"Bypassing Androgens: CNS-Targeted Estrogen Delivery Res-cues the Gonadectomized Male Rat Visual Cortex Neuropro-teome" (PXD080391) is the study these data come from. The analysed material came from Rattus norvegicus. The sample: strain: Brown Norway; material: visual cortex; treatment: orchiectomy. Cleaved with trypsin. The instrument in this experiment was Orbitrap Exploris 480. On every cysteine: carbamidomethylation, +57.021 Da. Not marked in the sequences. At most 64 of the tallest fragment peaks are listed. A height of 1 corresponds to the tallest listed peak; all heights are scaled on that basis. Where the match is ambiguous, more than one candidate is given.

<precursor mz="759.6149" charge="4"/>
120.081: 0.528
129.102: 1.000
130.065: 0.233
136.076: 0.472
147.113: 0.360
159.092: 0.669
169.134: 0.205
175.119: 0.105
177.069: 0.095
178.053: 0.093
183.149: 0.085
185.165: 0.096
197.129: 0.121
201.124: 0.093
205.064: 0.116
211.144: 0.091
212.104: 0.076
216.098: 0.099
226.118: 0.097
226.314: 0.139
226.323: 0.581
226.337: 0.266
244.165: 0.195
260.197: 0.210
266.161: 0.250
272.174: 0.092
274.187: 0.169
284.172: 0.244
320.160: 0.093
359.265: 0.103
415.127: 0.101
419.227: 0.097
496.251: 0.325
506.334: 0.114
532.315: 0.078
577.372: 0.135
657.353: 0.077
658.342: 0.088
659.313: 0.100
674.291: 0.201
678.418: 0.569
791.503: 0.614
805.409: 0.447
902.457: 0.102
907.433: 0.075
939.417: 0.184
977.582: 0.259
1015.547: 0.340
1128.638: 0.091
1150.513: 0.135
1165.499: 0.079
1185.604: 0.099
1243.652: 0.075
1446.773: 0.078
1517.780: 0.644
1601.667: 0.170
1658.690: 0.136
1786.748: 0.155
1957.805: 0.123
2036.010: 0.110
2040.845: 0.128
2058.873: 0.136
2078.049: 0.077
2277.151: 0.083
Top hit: HKDGSYSAFGDHNGQGQGNTWLTAFVLK (very high, 99%)
Mods: none | Elemental formula: C135H195N39O42 | Precursor mass error: -0.6 ppm | Residues whose order the peaks leave open: H1-K2, D3-D11, H12-Q15, G18-N19
Fragment matches:
* 120.08 = immonium F
* 129.10 = y1-H2O
* 136.08 = immonium Y
* 147.11 = y1
* 159.09 = immonium W
* 260.20 = y2
* 266.16 = b2
* 320.16 = TAF internal
* 359.27 = y3
* 419.23 = TAFV internal
* 506.33 = y4
* 577.37 = y5
* 678.42 = y6
* 791.50 = y7
* 977.58 = y8
* 1165.50 = b11
* 1601.67 = b15
* 1658.69 = b16
* 1786.75 = b17
* 1957.81 = b19
* 2040.85 = b20-H2O
* 2058.87 = b20